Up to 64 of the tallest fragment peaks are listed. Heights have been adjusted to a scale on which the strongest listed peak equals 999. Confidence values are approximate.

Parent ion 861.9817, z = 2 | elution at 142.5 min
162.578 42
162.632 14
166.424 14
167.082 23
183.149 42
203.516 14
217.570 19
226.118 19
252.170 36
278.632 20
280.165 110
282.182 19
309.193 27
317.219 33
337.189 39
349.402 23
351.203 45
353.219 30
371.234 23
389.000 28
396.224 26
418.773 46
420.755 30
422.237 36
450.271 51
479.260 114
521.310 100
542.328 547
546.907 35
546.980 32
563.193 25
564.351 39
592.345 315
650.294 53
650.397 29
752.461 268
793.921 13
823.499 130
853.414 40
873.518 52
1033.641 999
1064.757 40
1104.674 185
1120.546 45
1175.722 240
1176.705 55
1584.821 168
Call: LGS(+79.97)PIAAPLAPIPGLQK
Estimated probability: 90%
Calculated mass: 1721.9481 Da; Cleavages seen: 6 of 16; From protein: PDZ and LIM domain protein 4 (pdlim4, A0A6P6IY72); Location: 269-285; Order taken from the database: L1-I5, P8-L9, P11-I12, P13-K17
Peak assignments: 1033.641: y10; 542.328: y5; 592.345: b7-H3PO4; 752.461: y7; 1175.722: y12; 1104.674: y11; 823.499: y8; 521.310: b6-H3PO4; 873.518: b10-H3PO4; 450.271: b5-H3PO4; 337.189: b4-H3PO4; 353.219: internal PIAA; 396.224: internal PGLQ; 371.234: y3-NH3; 282.182: internal PIA

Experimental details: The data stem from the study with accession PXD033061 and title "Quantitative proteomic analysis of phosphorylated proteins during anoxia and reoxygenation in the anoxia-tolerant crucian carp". Source organism: Carassius carassius. Proteins were proteolysed with trypsin. Run on Q Exactive.